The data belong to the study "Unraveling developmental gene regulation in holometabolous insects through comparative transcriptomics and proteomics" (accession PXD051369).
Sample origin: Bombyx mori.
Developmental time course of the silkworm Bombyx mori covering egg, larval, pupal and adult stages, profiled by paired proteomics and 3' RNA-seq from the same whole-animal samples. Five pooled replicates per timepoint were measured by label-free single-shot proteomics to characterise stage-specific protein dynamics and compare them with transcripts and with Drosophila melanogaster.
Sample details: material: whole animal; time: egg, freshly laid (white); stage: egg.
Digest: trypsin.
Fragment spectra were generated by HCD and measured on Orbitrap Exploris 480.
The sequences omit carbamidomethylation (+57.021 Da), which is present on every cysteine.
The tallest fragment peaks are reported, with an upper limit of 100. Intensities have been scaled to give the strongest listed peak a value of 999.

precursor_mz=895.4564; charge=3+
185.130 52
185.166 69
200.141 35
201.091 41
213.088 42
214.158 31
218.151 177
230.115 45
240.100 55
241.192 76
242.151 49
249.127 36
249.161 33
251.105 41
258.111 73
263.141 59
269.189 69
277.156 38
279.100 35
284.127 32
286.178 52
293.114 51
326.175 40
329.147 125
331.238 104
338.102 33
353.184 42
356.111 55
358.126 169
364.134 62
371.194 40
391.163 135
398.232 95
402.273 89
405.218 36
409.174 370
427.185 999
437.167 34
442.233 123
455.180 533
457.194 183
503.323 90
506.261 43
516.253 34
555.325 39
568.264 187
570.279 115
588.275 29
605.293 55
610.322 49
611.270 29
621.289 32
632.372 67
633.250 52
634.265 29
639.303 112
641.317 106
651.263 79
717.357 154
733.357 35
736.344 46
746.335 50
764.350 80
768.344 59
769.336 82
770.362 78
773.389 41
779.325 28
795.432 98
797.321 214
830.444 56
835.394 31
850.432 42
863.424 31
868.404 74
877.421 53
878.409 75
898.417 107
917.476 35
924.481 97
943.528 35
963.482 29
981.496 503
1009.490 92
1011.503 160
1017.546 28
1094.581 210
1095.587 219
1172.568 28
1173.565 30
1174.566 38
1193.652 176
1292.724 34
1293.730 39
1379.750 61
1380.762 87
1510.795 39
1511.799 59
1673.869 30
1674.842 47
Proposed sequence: (+26.02)-TDDVLAEQLYMSVVIGEYETAIAK - 0.90
Modified residues: an acetaldehyde adduct on the N-terminus
Explained intensity: 40%
Annotation:
200.141,y2-H2O+
218.151,y2+
286.178,int SVV
329.147,int AEQ
331.238,y3+
353.184,int EQL-H2O
358.126,b3+
371.194,int EQL
402.273,y4+
405.218,int QLY
442.233,int LAEQ
457.194,b4+
503.323,y5+
570.279,b5+
632.372,y6+
641.317,b6+
770.362,b7+
795.432,y7+
898.417,b8+
924.481,y8+
963.482,y9-H2O+
981.496,y9+
1011.503,b9+
1094.581,y10+
1095.587,y10+ M+1
1174.566,b10+
1193.652,y11+
1292.724,y12+
1293.730,y12+ M+1
1379.750,y13+
1380.762,y13+ M+1
1510.795,y14+
1511.799,y14+ M+1
1673.869,y15+